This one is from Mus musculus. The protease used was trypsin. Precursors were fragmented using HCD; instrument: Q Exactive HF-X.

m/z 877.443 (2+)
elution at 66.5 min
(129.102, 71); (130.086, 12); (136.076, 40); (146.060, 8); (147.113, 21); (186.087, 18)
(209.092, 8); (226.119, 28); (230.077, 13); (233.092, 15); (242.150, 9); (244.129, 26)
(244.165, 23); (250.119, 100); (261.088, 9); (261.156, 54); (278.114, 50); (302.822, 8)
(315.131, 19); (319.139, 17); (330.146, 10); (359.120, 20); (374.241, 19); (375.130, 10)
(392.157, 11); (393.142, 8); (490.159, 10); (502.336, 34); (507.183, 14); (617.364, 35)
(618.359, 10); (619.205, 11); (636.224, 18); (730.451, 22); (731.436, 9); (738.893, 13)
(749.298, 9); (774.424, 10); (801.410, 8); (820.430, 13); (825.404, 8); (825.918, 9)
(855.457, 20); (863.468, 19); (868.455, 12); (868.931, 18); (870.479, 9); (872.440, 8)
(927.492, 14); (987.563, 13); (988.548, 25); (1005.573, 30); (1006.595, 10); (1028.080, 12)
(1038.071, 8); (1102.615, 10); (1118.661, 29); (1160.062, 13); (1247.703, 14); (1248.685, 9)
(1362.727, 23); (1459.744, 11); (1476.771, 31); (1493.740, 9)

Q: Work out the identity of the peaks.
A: 147.113 y1, 261.156 y2, 374.241 y3, 502.336 y4, 617.364 y5, 730.451 y6, 1005.573 y8, 1118.661 y9, 1247.703 y10, 1362.727 y11, 1476.771 y12, 738.893 y12^2, 278.114 b2, 392.157 b3, 507.183 b4, 636.224 b5, 1493.740 b12, 129.102 y1-H2O, 130.086 y1-NH3, 244.129 y2-NH3, 987.563 y8-H2O, 988.548 y8-NH3, 1459.744 y12-NH3, 261.088 b2-NH3, 375.130 b3-NH3, 490.159 b4-NH3, 619.205 b5-NH3, 250.119 a2, 868.931 prec-NH3^2, 230.077 internal ND, 242.150 internal LQ, 359.120 internal NDE, 393.142 internal YND, 136.076 immonium Y

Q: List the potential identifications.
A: NYNDELQFLDKINK (prob. 0.99)

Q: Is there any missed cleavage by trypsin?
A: The count is 1, after K11.

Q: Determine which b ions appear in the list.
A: b2, b3, b4, b5 and b12.

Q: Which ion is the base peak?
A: The peak at m/z 250.119 is the ion a2, which here means the first 2 residues (NY), charge 1+, minus CO.

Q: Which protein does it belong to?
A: RNA-splicing ligase RtcB homolog (Rtcb, Q99LF4), residues 4 to 17.